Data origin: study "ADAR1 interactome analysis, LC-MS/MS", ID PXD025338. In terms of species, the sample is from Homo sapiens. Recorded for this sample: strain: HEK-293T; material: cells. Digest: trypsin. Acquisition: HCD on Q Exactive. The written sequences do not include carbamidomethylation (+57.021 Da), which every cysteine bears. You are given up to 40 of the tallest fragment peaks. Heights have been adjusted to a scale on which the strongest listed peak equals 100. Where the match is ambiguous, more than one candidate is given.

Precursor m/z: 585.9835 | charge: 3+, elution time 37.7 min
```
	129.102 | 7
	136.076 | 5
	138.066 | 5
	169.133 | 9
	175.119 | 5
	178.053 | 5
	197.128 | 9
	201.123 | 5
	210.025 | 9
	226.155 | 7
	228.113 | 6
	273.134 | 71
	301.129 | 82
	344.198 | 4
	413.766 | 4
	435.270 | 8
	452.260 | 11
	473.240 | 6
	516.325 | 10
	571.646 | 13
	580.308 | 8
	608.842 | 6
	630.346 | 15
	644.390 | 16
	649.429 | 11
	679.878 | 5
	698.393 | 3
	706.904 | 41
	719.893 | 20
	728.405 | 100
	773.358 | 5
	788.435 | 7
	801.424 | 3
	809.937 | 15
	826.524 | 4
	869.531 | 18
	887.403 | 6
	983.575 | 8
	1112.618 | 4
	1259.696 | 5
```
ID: HYPVFENPKQGK[Carbamyl]LR (80%); alternatively another sequence or form (20%)
Annotated peaks: imm. Y 136.076; int PV-28 169.133; y1 175.119; int PV 197.128; int PK 226.155; a2 273.134; b2 301.129; int PVF 344.198; y7(2+) 435.270; int PVFE 473.240; y4 516.325; p-17(3+) 580.308; y10(2+) 630.346; y5 644.390; y11(2+) 679.878; y12-17(2+) 719.893; y12(2+) 728.405; b6 773.358; y13-17(2+) 801.424; y13(2+) 809.937; y7 869.531; b7 887.403; y8 983.575; y9 1112.618; y10 1259.696